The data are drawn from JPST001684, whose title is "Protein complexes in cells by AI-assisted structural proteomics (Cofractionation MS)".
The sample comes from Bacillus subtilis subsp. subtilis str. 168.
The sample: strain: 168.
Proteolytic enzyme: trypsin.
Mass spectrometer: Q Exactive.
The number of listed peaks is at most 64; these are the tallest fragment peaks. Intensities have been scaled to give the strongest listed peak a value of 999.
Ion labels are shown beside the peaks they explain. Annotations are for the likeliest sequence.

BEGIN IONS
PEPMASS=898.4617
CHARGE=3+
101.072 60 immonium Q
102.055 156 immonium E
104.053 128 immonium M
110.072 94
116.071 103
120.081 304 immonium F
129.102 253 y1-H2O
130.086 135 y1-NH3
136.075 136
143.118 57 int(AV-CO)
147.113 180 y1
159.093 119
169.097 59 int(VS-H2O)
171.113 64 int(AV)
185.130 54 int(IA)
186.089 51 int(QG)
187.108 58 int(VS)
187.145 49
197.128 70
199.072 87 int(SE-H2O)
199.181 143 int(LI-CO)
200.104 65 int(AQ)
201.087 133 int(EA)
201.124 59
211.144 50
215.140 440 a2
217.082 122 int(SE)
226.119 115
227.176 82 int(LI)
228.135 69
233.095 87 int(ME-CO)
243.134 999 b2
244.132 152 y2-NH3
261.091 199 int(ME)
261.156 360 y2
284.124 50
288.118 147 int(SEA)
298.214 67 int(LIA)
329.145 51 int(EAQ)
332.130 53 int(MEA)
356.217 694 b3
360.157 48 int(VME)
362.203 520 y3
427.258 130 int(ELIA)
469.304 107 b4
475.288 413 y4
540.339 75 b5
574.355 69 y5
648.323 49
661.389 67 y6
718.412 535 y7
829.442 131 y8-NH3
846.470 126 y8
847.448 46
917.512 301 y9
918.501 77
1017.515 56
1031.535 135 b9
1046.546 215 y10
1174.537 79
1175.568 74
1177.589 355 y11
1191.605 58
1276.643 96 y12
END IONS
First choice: IELIASE[+14.0157]NFVSEAVMEAQGSVLTNK (65%); or IELIASENFVSE[+14.0157]AVMEAQGSVLTNK (15%)
From protein: Serine hydroxymethyltransferase (glyA, P39148)
Protein positions: 26-50
Measured neutral mass: 2692.363 Da